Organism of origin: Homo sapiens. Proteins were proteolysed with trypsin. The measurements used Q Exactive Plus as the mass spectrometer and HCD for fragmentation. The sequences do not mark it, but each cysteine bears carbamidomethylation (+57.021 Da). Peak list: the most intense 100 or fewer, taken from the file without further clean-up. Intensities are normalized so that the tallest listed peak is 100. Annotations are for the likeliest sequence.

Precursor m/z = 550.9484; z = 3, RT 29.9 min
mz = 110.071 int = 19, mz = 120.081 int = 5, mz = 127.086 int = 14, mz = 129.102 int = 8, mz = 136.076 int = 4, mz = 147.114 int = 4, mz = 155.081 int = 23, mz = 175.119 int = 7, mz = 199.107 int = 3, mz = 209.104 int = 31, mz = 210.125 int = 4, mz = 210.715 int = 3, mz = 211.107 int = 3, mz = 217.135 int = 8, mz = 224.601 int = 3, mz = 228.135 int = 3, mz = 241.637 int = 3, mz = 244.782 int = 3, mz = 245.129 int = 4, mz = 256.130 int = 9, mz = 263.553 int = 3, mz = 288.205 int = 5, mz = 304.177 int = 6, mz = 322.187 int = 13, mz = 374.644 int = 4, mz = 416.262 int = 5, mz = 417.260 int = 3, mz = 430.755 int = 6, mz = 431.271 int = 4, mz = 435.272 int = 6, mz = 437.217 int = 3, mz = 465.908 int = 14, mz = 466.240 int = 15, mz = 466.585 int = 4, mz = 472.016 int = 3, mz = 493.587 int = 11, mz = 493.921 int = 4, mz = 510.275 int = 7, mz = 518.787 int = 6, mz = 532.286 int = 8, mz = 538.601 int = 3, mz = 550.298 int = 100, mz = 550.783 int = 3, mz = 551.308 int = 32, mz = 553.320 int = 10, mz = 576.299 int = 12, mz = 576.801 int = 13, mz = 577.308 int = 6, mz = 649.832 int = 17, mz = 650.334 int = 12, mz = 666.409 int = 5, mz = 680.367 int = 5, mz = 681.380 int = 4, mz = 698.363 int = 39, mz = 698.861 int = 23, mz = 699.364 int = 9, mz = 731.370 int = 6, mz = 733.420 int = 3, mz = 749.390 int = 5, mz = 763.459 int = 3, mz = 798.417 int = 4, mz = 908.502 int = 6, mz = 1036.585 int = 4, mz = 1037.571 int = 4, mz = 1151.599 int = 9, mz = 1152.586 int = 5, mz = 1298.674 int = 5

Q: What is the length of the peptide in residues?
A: Number of residues: 14.

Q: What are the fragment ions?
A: 110.071 immonium H; 120.081 immonium F; 127.086 a2; 155.081 b2; 175.119 y1; 199.107 int. PT; 217.135 int. PF-CO; 228.135 a3; 245.129 int. PF; 256.130 b3; 288.205 y2; 416.262 y3; 465.908 y11³⁺; 466.240 y11³⁺ iso1; 510.275 y8-NH3²⁺; 518.787 y8²⁺; 553.320 y4; 576.299 y9²⁺; 576.801 y9²⁺ iso1; 577.308 y9²⁺ iso2; 649.832 y10²⁺; 650.334 y10²⁺ iso1; 666.409 y5; 698.363 y11²⁺; 698.861 y11²⁺ iso1; 699.364 y11²⁺ iso2; 908.502 y7; 1036.585 y8; 1151.599 y9; 1298.674 y10

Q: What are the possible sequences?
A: GPTPFN[Deamidated]QNQLHQLR (confidence 0.98)